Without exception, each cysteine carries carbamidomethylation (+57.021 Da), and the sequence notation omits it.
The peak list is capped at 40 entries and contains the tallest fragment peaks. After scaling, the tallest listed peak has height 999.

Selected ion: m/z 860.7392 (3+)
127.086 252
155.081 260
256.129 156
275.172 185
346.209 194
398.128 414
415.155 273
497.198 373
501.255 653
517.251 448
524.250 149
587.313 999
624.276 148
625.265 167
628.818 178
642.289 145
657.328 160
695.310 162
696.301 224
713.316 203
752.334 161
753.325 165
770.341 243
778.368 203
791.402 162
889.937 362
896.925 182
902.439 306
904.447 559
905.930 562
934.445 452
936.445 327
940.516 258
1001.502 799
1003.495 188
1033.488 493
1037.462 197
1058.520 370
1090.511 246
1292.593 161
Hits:
- GNDGAVGAAGP(ox)P(ox)GP(ox)TGPTGPP(ox)GFP(ox)GAAGAK: 25%
- GNDGAVGAAGPP(ox)GP(ox)TGP(ox)TGPP(ox)GFP(ox)GAAGAK: 5%
The doubt is over which residue is modified.
Observed mass: 2579.196 Da
Peak annotations for the first candidate: y_3 = 275.172; y_4 = 346.209; y_7 = 587.313; y_9 = 791.402; y_10 = 904.447; y_11 = 1001.502; y_11++ = 501.255; y_12 = 1058.520; y_14++ = 628.818; y_15++ = 657.328; y_20++ = 905.930; y_21++ = 934.445; b_5 = 415.155; b_8 = 642.289; b_9 = 713.316; b_10 = 770.341; y_20-H2O++ = 896.925; b_5-NH3 = 398.128; b_6-NH3 = 497.198; b_8-H2O = 624.276; b_8-NH3 = 625.265; b_9-H2O = 695.310; b_9-NH3 = 696.301; b_10-H2O = 752.334; b_10-NH3 = 753.325; GP-CO internal = 127.086; GP internal = 155.081; TGP internal = 256.129

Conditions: The material is from Rattus norvegicus. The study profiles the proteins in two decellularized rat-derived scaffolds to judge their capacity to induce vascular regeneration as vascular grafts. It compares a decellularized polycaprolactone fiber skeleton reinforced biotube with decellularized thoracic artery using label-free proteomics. Decellularized scaffolds trypsin-digested; peptides separated on EASY-nLC 1000 nano-UHPLC, NSI ionization, analysed label-free (4D) on Orbitrap Exploris 480. Sample conditions: material: decellularized polycaprolactone fiber reinforced biotube. enzyme=trypsin. Frag. method: HCD.